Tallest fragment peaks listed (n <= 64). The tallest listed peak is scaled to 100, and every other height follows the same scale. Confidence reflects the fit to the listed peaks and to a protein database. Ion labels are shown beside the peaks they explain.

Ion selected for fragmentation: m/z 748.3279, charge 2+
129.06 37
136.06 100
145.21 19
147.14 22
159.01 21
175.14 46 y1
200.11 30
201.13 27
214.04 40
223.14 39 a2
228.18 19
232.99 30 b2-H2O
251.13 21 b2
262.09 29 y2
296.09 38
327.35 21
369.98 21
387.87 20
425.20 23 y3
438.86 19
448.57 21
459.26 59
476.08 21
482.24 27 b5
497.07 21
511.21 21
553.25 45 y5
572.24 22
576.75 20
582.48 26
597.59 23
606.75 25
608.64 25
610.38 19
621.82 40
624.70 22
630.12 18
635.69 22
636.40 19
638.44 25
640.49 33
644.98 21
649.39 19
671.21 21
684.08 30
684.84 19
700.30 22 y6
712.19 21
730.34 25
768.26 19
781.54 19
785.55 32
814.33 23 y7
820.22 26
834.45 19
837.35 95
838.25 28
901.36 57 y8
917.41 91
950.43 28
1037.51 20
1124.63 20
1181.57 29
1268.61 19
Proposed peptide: YSGSSLSNM[Oxidation]GAYSR (confident, 99%)
Modified residues: oxidation on M9
Molecular formula: C61H94N18O24S
Mass error: +0.2 ppm
Protein: Pleckstrin homology-like domain family B member 2 (Phldb2, Q8K1N2)
Position in protein: 240-253
Organism: Mus musculus
Measured neutral mass: 1494.641 Da

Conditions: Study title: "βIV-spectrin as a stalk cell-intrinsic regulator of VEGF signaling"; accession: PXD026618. Origin (species): Mus musculus. The instrument used was Orbitrap Fusion Lumos. Fragments were measured at unit resolution, so match them within 0.5 m/z.